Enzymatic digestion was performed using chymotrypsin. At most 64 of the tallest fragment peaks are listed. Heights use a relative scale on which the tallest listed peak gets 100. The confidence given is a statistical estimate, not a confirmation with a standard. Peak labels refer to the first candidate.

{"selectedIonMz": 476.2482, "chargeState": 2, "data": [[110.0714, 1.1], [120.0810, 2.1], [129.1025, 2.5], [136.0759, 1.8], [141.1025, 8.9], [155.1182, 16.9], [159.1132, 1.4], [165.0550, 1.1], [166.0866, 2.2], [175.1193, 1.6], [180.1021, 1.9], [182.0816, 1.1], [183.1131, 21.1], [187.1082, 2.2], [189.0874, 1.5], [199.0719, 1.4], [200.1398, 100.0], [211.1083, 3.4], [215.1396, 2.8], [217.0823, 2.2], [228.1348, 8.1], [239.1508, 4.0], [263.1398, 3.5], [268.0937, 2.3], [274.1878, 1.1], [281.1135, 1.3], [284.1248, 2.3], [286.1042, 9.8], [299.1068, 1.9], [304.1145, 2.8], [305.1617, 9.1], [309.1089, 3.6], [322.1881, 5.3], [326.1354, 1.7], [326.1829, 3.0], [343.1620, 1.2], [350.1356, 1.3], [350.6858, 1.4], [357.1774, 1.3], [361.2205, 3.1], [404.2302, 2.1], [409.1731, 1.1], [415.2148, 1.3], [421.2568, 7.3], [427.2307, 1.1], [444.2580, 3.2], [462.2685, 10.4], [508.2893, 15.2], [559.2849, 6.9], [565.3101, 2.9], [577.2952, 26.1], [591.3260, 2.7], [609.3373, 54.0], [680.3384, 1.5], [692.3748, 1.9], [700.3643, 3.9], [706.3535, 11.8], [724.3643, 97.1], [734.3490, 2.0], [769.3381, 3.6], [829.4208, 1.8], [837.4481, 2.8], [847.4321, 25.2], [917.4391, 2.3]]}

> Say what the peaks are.
y1+ (166.0866) | y2+ (322.1881) | y3+ (421.2568) | y4+ (508.2893) | y5+ (609.3373) | y6+ (724.3643) | y7+ (837.4481) | b2+ (228.1348) | b3+ (343.1620) | y2-NH3+ (305.1617) | y3-NH3+ (404.2302) | y5-H2O+ (591.3260) | y6-H2O+ (706.3535) | b2-NH3+ (211.1083) | b3-NH3+ (326.1354) | a2+ (200.1398) | int. SV-CO (159.1132) | int. SV (187.1082) | int. TS (189.0874) | int. DT-H2O (199.0719) | int. DT (217.0823) | int. DTS-H2O (286.1042) | int. DTS (304.1145) | int. TSVR (444.2580) | imm(F) (120.0810)

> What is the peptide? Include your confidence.
NIDTSVRF
Chance of being right: 0.99

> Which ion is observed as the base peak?
m/z 200.1398, ion a2+, the first 2 residues (NI), charge 1+, minus CO.

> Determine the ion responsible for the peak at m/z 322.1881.
m/z 322.1881 is due to y2+, that is, the last 2 residues (RF), charge 1+.

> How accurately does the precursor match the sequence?
The deviation from the calculated m/z of 476.2483 is -0.3 ppm.

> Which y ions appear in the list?
y1, y2, y3, y4, y5, y6 and y7.